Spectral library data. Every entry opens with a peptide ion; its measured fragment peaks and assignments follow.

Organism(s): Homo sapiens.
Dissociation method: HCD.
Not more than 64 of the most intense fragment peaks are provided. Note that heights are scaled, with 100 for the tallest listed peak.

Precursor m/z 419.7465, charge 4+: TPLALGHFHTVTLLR
<peaks>
120.082 | 5 immonium F
132.102 | 18
149.024 | 49
157.134 | 17 internal LA-28
171.113 | 19 a_2
173.129 | 7 internal TV-28
175.119 | 32 y_1
183.149 | 49 internal PL-28
185.129 | 8 internal LA
187.144 | 5 internal TL-28
195.088 | 5 internal GH
199.107 | 8 b_2
201.123 | 15 internal TV
211.144 | 21 internal PL
215.140 | 5 internal TL
239.115 | 5 internal HT
271.173 | 4 y_2-17
282.182 | 6 internal PLA
285.135 | 6 internal HF
288.202 | 23 y_2
323.171 | 9
342.155 | 4 internal GHF
343.198 | 6
349.203 | 21
379.209 | 6 internal ALGH
383.224 | 7
389.983 | 23
390.233 | 13
394.485 | 8 y_14^4
394.735 | 18
394.982 | 4
401.287 | 23 y_3
423.243 | 6
437.240 | 8
449.598 | 4
456.083 | 4
467.226 | 6
478.758 | 8 b_9-18^2
479.260 | 9 b_9-18^2+i
487.763 | 17 b_9^2
494.792 | 4
502.335 | 100 y_4
516.774 | 4
517.281 | 5
519.971 | 6
525.642 | 6 y_14^3
525.975 | 8 y_14^3+i
529.285 | 5 b_10-18^2
562.321 | 8 y_9^2
581.832 | 6 y_10-18^2
590.832 | 17 y_10^2
596.267 | 21
601.405 | 18 y_5
647.374 | 17 y_11^2
673.889 | 7 y_12-18^2
674.388 | 18
682.893 | 35 y_12^2
683.396 | 43 y_12^2+i
702.451 | 17 y_6
709.347 | 15
739.936 | 18
839.508 | 25 y_7
986.577 | 6 y_8
1282.073 | 5
</peaks>
Reliability: 0.99

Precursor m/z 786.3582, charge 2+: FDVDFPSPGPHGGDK
<peaks>
110.072 | 6 immonium H
120.081 | 30 immonium F
129.102 | 11 y_1-18
130.086 | 2 y_1-17
136.076 | 8
143.118 | 4
147.113 | 7 y_1
159.092 | 6
175.119 | 7
185.092 | 3 internal PS
187.108 | 4 internal DV-28
215.102 | 6 internal DV
217.098 | 4
235.107 | 13 a_2
243.134 | 3
260.196 | 3
263.103 | 38 b_2
300.155 | 3
315.144 | 4
330.130 | 9 internal DVD
362.171 | 9 b_3
365.148 | 5
373.281 | 3
376.184 | 7 y_4
386.182 | 4
410.171 | 5
413.240 | 13
464.216 | 3
474.729 | 6 y_10^2
477.198 | 26 b_4
498.329 | 5
525.199 | 10
526.324 | 11
548.266 | 8 y_11^2
573.279 | 2 internal PSPGPH
579.245 | 5
596.272 | 7 a_5
610.291 | 6 y_6
618.265 | 3
624.265 | 5 b_5
636.275 | 3
667.316 | 6 y_7
673.327 | 3
746.362 | 3 y_8-18
764.368 | 47 y_8
769.412 | 3
777.374 | 3
802.346 | 6
820.360 | 3
833.388 | 3 y_9-18
843.405 | 3
851.402 | 13 y_9
861.382 | 4
909.447 | 3
930.439 | 9 y_10-18
948.452 | 100 y_10
1006.499 | 3
1072.507 | 6
1095.524 | 20 y_11
1185.589 | 3
1193.530 | 3 y_12-17
1210.552 | 19 y_12
1256.627 | 7
1309.611 | 4 y_13
</peaks>
Reliability: 0.99

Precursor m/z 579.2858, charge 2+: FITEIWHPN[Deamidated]
<peaks>
110.072 | 4 immonium H
120.081 | 44 immonium F
129.103 | 5
136.076 | 2
159.094 | 2 immonium W
173.056 | 3
173.129 | 3
175.119 | 1
187.107 | 2
201.123 | 2
203.103 | 4
213.087 | 2 y_2-18
215.139 | 2 internal IT
231.098 | 25 y_2
231.120 | 1
233.165 | 100 a_2
235.119 | 2 internal HP
251.151 | 1
261.160 | 23 b_2
267.109 | 3
288.082 | 7
304.161 | 6
307.120 | 2
324.145 | 17 internal WH
332.136 | 4
344.182 | 4 internal ITE
350.147 | 5 y_3-18
356.072 | 1
357.067 | 4
362.208 | 5 b_3
368.157 | 12 y_3
380.193 | 2
437.230 | 9 internal IWH
470.132 | 1
473.239 | 5 b_4-18
491.249 | 3 b_4
530.258 | 11 internal TEIW
554.236 | 12 y_4
566.269 | 3 internal EIWH
570.279 | 2 precursor-18^2
570.784 | 3 precursor-18^2+i
639.329 | 8
649.314 | 4
658.352 | 2
667.320 | 38 y_5
796.363 | 5 y_6
848.896 | 3
897.410 | 55 y_7
909.462 | 1 b_7-18
910.452 | 1
1007.484 | 2
1010.491 | 2 y_8
</peaks>
Reliability: 0.99

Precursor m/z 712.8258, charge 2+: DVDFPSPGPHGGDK
<peaks>
101.071 | 5
110.072 | 10 immonium H
120.081 | 20 immonium F
127.087 | 15 internal PG-28
129.102 | 18 y_1-18
130.087 | 4 y_1-17
136.076 | 11
145.061 | 11
147.113 | 10 y_1
155.082 | 10 internal PG
171.076 | 5
175.119 | 9
185.092 | 9 internal PS
187.108 | 36 a_2
193.097 | 14
197.129 | 5
215.103 | 31 b_2
221.092 | 6
223.108 | 4
226.119 | 6
235.108 | 12 internal DF-28
244.166 | 5
251.103 | 5
260.087 | 10
263.102 | 4 internal DF
270.108 | 5
330.130 | 76 b_3
376.181 | 6 y_4
382.688 | 9 y_8^2
414.235 | 19
448.218 | 5
449.204 | 6 a_4
474.730 | 15 y_10^2
477.195 | 5 b_4
547.803 | 4
548.262 | 10 y_11^2
549.783 | 9
577.294 | 5
578.299 | 6
610.297 | 6 y_6
657.370 | 5
667.312 | 6 y_7
678.340 | 9
684.332 | 8
695.330 | 4
703.834 | 7
746.352 | 4 y_8-18
764.369 | 48 y_8
802.337 | 6
816.427 | 13
825.413 | 6
851.398 | 16 y_9
872.411 | 4
873.446 | 24
912.448 | 9
913.448 | 12
930.442 | 9 y_10-18
940.523 | 11
948.453 | 100 y_10
1074.502 | 5
1095.522 | 9 y_11
1098.551 | 10
1210.546 | 11 y_12
1270.613 | 6
</peaks>
Reliability: 0.99

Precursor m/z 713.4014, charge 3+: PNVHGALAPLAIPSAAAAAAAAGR
<peaks>
101.071 | 16
119.049 | 14
120.081 | 14
129.102 | 13
130.086 | 10
136.076 | 27
147.113 | 18
155.118 | 7
157.097 | 7 internal PS-28
175.119 | 6 y_1
183.113 | 13
183.149 | 8 internal PL-28
185.092 | 9 internal PS
200.139 | 47
201.123 | 12
211.144 | 7 internal PL
228.134 | 20
238.119 | 9 internal PSA-18
242.150 | 8 internal GAL
244.094 | 7
247.075 | 5
249.160 | 25
256.129 | 11 internal PSA
258.109 | 7
277.130 | 10
277.160 | 8
282.181 | 9 internal LAP
310.177 | 11
327.167 | 11 internal PSAA
356.193 | 11
374.212 | 6 y_4
429.235 | 30 b_9^2
445.252 | 10 y_5
464.752 | 5
471.781 | 9
485.778 | 34 b_10^2
492.765 | 30 y_12^2
507.297 | 6
516.289 | 16 y_6
521.297 | 23 b_11^2
531.778 | 8
575.294 | 11
587.328 | 22 y_7
591.754 | 7
592.257 | 10
596.286 | 13
658.364 | 19 y_8
689.380 | 9 b_7
729.403 | 16 y_9
743.336 | 9
760.411 | 39 b_8
800.440 | 15 y_10
872.375 | 6
887.473 | 19 y_11
943.414 | 16
970.555 | 8 b_10
984.522 | 100 y_12
1041.583 | 36 b_11
1062.541 | 11
1072.454 | 20
1149.578 | 14
1154.667 | 22 b_12
1183.500 | 12
1200.523 | 18
</peaks>
Reliability: 0.99

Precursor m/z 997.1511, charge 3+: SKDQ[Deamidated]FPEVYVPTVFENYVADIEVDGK
<peaks>
120.081 | 43 immonium F
129.102 | 24 y_1-18
136.076 | 62 immonium Y
147.113 | 8 y_1
171.113 | 8 internal VA
175.120 | 8
181.097 | 42
199.108 | 24 b_2-17
204.135 | 22 y_2
221.270 | 66
227.103 | 17 internal PE
235.145 | 6 internal VY-28
250.119 | 7 internal NY-28
263.140 | 9 internal VY
270.181 | 7
277.119 | 25 internal Q[Deamidated]F
278.114 | 8 internal NY
280.166 | 34 internal VPT-18
298.177 | 26 internal VPT
319.162 | 47 y_3
326.171 | 34 internal PEV
391.162 | 9 internal FEN
392.145 | 7 internal DQ[Deamidated]F
417.249 | 6
418.229 | 35 y_4
445.246 | 7 internal PTVF
489.236 | 19 internal PEVY
513.351 | 18
547.272 | 37 y_5
560.308 | 9
574.287 | 8 internal PTVFE
588.302 | 25 internal PEVYV
607.274 | 33 b_5
639.371 | 25
660.357 | 29 y_6
688.336 | 7
775.385 | 38 y_7
833.368 | 16 b_7
846.421 | 100 y_8
851.395 | 18
898.436 | 9 y_16^2
898.949 | 9
904.440 | 10 a_8
914.418 | 6 b_8-18
932.435 | 50 b_8
936.430 | 6
944.438 | 8
944.935 | 24
945.495 | 72 y_9
1095.503 | 46 b_9
1108.548 | 24 y_10
1166.575 | 6 a_10
1194.566 | 83 b_10
1197.578 | 8
1222.597 | 42 y_11
1351.626 | 6 y_12
1352.641 | 8 y_12+i
1362.704 | 7
1392.682 | 6 b_12
1492.737 | 17
1498.705 | 23 y_13
1515.830 | 6
1795.894 | 7 y_16
1796.871 | 9
</peaks>
Reliability: 0.99